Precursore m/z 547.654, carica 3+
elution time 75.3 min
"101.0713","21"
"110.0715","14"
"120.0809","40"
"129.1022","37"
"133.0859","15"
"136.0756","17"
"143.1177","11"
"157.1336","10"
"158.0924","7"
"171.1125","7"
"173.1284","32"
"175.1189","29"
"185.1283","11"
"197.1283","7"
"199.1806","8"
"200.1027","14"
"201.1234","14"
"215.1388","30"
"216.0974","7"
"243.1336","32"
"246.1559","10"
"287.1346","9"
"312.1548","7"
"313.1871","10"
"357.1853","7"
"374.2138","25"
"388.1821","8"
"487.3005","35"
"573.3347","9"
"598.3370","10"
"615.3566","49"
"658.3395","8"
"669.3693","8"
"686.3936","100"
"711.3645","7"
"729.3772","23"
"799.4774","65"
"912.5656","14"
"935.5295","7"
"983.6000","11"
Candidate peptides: {"LEVTSQALLAQLQAR": "90%"}
PTMs: none | Elemental formula: C71H125N21O23 | Matched intensity: 76% | Bond coverage: 10 of 14 | Protein: Lactosylceramide 4-alpha-galactosyltransferase (A4GALT, A0A0B8RZT0) | Protein positions: 326-340 | Protein's organism: Sus scrofa | Observed mass: 1639.940 Da
Ion assignments:
"101.0713","21" = imm(Q)
"110.0715","14" = ?
"120.0809","40" = ?
"129.1022","37" = ?
"133.0859","15" = ?
"136.0756","17" = ?
"143.1177","11" = ?
"157.1336","10" = int AL-CO
"158.0924","7" = y1-NH3
"171.1125","7" = ?
"173.1284","32" = int VT-CO
"175.1189","29" = y1
"185.1283","11" = int AL
"197.1283","7" = ?
"199.1806","8" = ?
"200.1027","14" = int QA
"201.1234","14" = int VT
"215.1388","30" = a2
"216.0974","7" = int SQ
"243.1336","32" = b2
"246.1559","10" = y2
"287.1346","9" = int SQA
"312.1548","7" = ?
"313.1871","10" = int QAL
"357.1853","7" = y3-NH3
"374.2138","25" = y3
"388.1821","8" = int TSQA
"487.3005","35" = y4
"573.3347","9" = ?
"598.3370","10" = ?
"615.3566","49" = y5
"658.3395","8" = b6
"669.3693","8" = y6-NH3
"686.3936","100" = y6
"711.3645","7" = b7-H2O
"729.3772","23" = b7
"799.4774","65" = y7
"912.5656","14" = y8
"935.5295","7" = ?
"983.6000","11" = y9

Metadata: Source species: Sus scrofa domesticus. Experimental condition: strain: primary endometrial cells; material: extracellular vesicles from cell culture medium; medium: DMEM without fetal bovine serum. The peptides result from digestion with trypsin. Note that the instrument was Q Exactive.